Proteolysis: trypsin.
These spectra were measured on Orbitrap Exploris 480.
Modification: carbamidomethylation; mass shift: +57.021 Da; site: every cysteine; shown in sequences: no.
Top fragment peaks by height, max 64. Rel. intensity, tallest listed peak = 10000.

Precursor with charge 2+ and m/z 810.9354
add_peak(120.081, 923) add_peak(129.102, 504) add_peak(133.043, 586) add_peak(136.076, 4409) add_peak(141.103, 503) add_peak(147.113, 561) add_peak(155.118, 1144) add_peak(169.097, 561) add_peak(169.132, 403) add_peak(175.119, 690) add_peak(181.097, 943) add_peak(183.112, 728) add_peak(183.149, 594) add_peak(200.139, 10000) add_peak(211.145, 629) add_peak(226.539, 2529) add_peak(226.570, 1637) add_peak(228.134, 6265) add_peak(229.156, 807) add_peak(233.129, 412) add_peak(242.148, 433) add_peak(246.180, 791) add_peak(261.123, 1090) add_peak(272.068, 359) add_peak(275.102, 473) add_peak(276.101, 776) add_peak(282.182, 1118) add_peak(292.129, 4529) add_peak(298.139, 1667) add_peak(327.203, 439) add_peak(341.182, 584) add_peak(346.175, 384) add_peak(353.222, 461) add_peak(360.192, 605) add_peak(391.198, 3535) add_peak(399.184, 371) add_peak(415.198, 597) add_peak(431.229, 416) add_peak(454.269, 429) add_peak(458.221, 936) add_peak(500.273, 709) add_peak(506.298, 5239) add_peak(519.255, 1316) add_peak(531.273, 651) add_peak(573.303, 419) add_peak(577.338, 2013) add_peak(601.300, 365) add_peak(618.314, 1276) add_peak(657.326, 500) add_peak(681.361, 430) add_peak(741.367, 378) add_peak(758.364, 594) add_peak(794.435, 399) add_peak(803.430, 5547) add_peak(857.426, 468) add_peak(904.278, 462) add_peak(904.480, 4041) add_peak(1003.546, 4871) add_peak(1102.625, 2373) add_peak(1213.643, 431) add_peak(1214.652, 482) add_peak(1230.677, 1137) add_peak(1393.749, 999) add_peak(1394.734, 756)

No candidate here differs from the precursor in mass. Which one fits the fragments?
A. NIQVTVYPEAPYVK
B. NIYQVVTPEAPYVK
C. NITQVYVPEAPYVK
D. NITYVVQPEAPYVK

B
Count of matched b and y ions: 7 for A, 13 for B, 7 for C and 7 for D.

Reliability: 0.99
Ion assignments: 147.11 y1+ | 246.18 y2+ | 506.30 y4+ | 577.34 y5+ | 803.43 y7+ | 904.48 y8+ | 1003.55 y9+ | 1102.63 y10+ | 1230.68 y11+ | 1393.75 y12+ | 228.13 b2+ | 391.20 b3+ | 519.26 b4+ | 129.10 y1-H2O+ | 229.16 y2-NH3+ | 1213.64 y11-NH3+ | 601.30 b5-NH3+ | 200.14 a2+ | 141.10 int. AP-CO | 169.10 int. AP | 233.13 int. PY-CO | 261.12 int. PY | 292.13 int. YQ | 298.14 int. PEA | 327.20 int. QVV | 360.19 int. PYV | 431.23 int. APYV | 657.33 int. PEAPYV | 136.08 immonium Y | 1214.65 y11-NH3+ isotope